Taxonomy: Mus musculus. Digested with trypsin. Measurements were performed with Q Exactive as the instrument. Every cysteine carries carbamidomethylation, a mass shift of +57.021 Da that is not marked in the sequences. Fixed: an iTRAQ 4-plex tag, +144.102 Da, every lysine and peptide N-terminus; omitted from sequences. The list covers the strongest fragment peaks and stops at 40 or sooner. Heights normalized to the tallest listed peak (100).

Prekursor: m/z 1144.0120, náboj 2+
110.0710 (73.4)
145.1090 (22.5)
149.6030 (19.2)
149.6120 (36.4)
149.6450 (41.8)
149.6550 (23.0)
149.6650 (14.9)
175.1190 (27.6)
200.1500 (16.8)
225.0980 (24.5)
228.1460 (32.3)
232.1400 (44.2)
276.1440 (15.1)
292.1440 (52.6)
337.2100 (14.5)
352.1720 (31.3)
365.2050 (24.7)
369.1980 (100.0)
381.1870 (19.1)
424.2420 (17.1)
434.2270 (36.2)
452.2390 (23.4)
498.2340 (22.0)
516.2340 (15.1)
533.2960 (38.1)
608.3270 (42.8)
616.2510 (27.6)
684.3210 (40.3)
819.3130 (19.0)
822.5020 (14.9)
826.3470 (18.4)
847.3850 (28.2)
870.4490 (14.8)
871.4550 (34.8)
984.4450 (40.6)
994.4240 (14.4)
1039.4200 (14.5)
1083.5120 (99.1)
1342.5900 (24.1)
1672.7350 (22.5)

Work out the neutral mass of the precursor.
In daltons, 2286.009, from (m/z − 1.00728) × 2.

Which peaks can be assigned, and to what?
y3 369.1980, y8 1083.5120, immonium H 110.0710, b1 292.1440, y2 232.1400, b5-CH4SO 608.3270, y7 984.4450, y5 684.3210, y3-NH3 352.1720, y6 847.3850, y1 175.1190, int(HYWE) 616.2510, b2-CH4SO 365.2050, int(HS) 225.0980, y11 1342.5900, b3-CH4SO 452.2390, cleaved tag 145.1090, y14 1672.7350, int(HSVG) 381.1870, b3 516.2340

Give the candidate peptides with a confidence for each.
M[+15.9949]HSVGICGSDVHYWEHGR (confidence 99%)

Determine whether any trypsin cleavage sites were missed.
None present.